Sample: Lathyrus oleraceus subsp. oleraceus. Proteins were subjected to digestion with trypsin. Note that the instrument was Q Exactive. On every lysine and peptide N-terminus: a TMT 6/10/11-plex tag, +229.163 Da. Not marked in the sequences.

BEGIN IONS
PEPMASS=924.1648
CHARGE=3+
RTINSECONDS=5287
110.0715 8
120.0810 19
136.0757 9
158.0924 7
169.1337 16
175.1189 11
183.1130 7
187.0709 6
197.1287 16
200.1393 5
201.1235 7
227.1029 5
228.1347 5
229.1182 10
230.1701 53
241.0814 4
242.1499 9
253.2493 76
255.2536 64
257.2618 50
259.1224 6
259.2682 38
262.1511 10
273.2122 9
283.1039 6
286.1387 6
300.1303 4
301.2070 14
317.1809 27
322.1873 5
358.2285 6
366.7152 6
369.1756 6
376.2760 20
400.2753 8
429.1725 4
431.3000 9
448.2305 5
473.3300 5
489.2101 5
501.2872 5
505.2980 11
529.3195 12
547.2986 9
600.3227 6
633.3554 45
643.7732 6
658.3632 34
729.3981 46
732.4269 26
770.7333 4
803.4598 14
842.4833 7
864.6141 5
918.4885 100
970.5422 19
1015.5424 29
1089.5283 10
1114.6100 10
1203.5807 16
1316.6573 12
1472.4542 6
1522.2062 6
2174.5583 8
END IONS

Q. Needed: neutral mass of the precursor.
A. Evaluating 3 × (m/z − 1.00728) gives 2769.473 Da.

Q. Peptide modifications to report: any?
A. No reportable modification.

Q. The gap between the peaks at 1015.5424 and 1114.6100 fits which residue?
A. Spacing 99.0676 -> valine (V), residue mass 99.0684.

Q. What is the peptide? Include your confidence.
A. AGFQVADPVLQVINGQEVEVWSR, 99%

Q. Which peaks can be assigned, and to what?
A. 120.0810 = imm F | 158.0924 = y1-NH3+ | 175.1189 = y1+ | 230.1701 = cleaved tag | 262.1511 = y2+ | 273.2122 = a1+ | 286.1387 = internal VAD | 300.1303 = internal NGQ | 301.2070 = b1+ | 358.2285 = b2+ | 429.1725 = internal NGQE | 448.2305 = y3+ | 505.2980 = b3+ | 547.2986 = y4+ | 633.3554 = b4+ | 732.4269 = b5+ | 803.4598 = b6+ | 918.4885 = b7+ | 1015.5424 = b8+ | 1089.5283 = y9+ | 1114.6100 = b9+ | 1203.5807 = y10+ | 1316.6573 = y11+

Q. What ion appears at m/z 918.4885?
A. The ion b7+ gives the peak at m/z 918.4885; it corresponds to the first 7 residues (AGFQVAD), charge 1+.

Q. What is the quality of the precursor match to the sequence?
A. We calculate m/z 924.1624, so the error is +2.6 ppm.

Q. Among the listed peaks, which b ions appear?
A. b1, b2, b3, b4, b5, b6, b7, b8 and b9.

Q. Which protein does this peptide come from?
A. UTP-monosaccharide-1-phosphate uridylyltransferase (KIW84_052563, A0A9D5AHL3, Pisum sativum), residues 466 to 488.